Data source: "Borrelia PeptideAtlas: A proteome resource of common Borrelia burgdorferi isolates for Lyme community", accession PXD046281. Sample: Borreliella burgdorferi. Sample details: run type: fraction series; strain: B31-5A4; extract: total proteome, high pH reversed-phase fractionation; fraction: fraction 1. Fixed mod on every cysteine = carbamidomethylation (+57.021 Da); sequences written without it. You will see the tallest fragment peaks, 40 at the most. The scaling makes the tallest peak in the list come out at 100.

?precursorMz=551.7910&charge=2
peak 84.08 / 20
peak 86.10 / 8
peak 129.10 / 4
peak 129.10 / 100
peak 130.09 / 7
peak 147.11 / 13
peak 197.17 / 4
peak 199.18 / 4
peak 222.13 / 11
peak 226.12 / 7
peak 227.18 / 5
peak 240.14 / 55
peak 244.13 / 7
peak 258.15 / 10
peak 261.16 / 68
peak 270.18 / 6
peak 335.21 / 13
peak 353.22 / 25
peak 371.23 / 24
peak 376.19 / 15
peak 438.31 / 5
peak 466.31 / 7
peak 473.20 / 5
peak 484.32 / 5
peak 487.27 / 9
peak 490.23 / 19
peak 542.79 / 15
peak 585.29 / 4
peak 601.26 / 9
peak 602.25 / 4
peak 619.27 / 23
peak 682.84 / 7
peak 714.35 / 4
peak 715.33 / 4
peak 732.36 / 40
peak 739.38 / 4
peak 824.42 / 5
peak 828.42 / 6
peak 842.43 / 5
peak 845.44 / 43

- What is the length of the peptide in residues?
  9 residues long.

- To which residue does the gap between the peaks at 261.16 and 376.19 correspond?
  Here the gap is 115.03, a match for asparagine (N) with deamidation with its residue mass of 115.03.

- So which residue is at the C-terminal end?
  That is lysine (K).

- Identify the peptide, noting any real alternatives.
  IEKNEIN[Deamidated]NK (95%) / EIKNEIN[Deamidated]NK (5%)
Two adjacent residues could be the other way round.

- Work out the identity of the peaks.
  84.08: Imm-K-NH3
86.10: Imm-L/I
129.10: y1-H2O
130.09: y1-NH3
147.11: y1
244.13: y2-NH3
261.16: y2
353.22: b3-H2O
371.23: b3
376.19: y3
542.79: parent-H2O(2+)
714.35: y6-H2O
715.33: y6-NH3
732.36: y6
824.42: b7-H2O
842.43: b7

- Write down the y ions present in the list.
  y1, y2, y3 and y6.

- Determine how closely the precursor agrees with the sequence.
  The theoretical m/z is 551.7906, which gives an error of +0.8 ppm.

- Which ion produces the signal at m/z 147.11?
  m/z 147.11 is labelled y1, which refers to the last residue (K), charge 1+.

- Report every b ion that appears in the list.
  b3 and b7.